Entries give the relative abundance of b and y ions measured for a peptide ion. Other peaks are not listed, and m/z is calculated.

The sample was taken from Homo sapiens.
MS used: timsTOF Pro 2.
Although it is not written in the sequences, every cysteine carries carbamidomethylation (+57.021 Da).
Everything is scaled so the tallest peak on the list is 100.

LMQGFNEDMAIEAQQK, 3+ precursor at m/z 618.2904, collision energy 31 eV
1137.470   11.28 "b10"
1066.433   9.02 "b9"
1033.498   15.04 "y9"
935.393   21.80 "b8"
918.471   21.80 "y8"
820.366   7.89 "b7"
787.431   30.83 "y7"
740.840   9.40 "y13 2+"
716.394   45.87 "y6"
691.323   13.16 "b6"
603.310   100.00 "y5"
577.280   4.14 "b5"
474.267   22.94 "y4"
459.739   28.20 "y8 2+"
430.212   23.30 "b4"
403.230   28.56 "y3"
373.190   16.16 "b3"
358.701   22.56 "y6 2+"
275.171   8.65 "y2"
245.132   25.20 "b2"

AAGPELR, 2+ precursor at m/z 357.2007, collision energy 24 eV
642.357   46.14 "y6"
571.320   98.10 "y5"
514.298   67.29 "y4"
417.246   100.00 "y3"
288.203   92.29 "y2"

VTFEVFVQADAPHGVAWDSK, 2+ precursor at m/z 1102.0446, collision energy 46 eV
1253.591   18.97 "y12"
1182.554   56.88 "y11"
996.490   48.27 "y9"
822.440   17.24 "b7"
723.371   63.77 "b6"
606.288   18.97 "y5"
576.303   100.00 "b5"
535.251   43.12 "y4"
477.234   68.95 "b4"

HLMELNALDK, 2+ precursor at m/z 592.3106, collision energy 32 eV
1046.555   25.17 "y9"
1037.508   23.80 "b9"
933.471   65.97 "y8"
922.482   43.53 "b8"
809.397   74.85 "b7"
802.430   20.41 "y7"
738.360   46.26 "b6"
673.388   59.18 "y6"
624.317   55.76 "b5"
560.304   6.81 "y5"
511.233   63.96 "b4"
446.261   21.09 "y4"
382.191   68.02 "b3"
375.224   55.76 "y3"
262.140   72.12 "y2"
251.150   100.00 "b2"

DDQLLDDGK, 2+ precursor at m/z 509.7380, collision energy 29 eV
903.442   3.58 "y8"
788.415   11.04 "y7"
660.356   55.13 "y6"
585.288   4.85 "b5"
547.272   100.00 "y5"
472.204   14.61 "b4"
434.188   47.05 "y4"
359.120   47.36 "b3"
319.161   23.86 "y3"
231.061   6.19 "b2"
204.134   9.55 "y2"

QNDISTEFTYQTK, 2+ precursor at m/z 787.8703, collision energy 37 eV
1332.632   11.63 "y11"
1104.521   32.57 "y9"
1017.489   12.79 "y8"
916.441   12.79 "y7"
788.342   100.00 "b7"
787.398   11.63 "y6"
640.330   67.43 "y5"
558.252   12.79 "b5"
539.282   83.74 "y4"
471.220   37.21 "b4"
376.219   26.73 "y3"
358.136   58.15 "b3"
248.160   41.87 "y2"

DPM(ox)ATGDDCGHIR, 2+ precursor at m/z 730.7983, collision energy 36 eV
1101.474   95.90 "y10"
1030.437   100.00 "y9"
979.313   83.69 "b9"
929.389   59.18 "y8"
589.229   51.03 "b6"
532.207   48.97 "b5"
431.159   87.74 "b4"
360.122   65.28 "b3"

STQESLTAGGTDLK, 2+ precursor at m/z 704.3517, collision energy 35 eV
1219.616   30.00 "y12"
1091.558   14.28 "y11"
962.515   17.14 "y10"
875.483   61.43 "y9"
762.399   15.71 "y8"
661.352   32.86 "y7"
590.314   35.72 "y6"
533.293   51.42 "y5"
476.271   62.84 "y4"
317.146   100.00 "b3"
260.197   35.72 "y2"

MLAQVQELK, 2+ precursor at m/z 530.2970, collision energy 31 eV
928.546   65.19 "y8"
815.462   100.00 "y7"
744.425   42.70 "y6"
616.366   29.22 "y5"
517.298   30.35 "y4"
444.228   24.72 "b4"
389.239   26.98 "y3"
260.197   23.60 "y2"
245.132   65.19 "b2"

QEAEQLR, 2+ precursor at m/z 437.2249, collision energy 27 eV
745.384   5.32 "y6"
616.341   100.00 "y5"
545.304   38.82 "y4"
416.262   22.34 "y3"
288.203   5.85 "y2"

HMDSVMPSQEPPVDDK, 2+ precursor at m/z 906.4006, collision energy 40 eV
1142.460   38.23 "b10"
1111.527   24.51 "y10"
1014.474   40.19 "y9"
701.275   100.00 "b6"
670.341   10.78 "y6"
573.288   42.16 "y5"
570.234   21.57 "b5"
384.134   43.14 "b3"
377.167   25.49 "y3"
269.107   47.07 "b2"